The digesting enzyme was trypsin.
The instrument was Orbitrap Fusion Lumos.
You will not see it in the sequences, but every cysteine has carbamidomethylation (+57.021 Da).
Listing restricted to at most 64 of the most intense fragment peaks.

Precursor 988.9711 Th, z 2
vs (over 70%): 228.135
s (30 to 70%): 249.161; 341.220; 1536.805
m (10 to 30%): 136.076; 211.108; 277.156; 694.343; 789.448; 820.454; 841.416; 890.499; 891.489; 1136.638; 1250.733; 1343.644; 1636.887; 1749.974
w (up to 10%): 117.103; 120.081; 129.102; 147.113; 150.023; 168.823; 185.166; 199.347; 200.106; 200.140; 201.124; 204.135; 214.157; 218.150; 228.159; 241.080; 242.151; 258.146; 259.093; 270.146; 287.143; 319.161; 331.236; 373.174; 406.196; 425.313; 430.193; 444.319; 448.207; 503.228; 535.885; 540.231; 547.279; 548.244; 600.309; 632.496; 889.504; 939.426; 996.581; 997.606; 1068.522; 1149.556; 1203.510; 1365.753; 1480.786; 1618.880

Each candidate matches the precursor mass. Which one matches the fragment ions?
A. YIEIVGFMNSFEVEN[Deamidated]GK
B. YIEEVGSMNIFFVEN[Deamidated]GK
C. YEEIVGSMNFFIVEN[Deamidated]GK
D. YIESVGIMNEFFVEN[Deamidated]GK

B fits best. Matched b and y ion counts: 7 for A, 11 for B, 7 for C and 9 for D.

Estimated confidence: very strong, 99%
Peak assignments:
249.161	a2
136.076	imm Y
277.156	b2
841.416	y7
1343.644	y12
694.343	y6
1068.522	y9
204.135	y2
448.207	y4
120.081	imm F
129.102	y1-H2O
547.279	y5
147.113	y1
430.193	y4-H2O
406.196	b3
319.161	y3
373.174	int. EVGS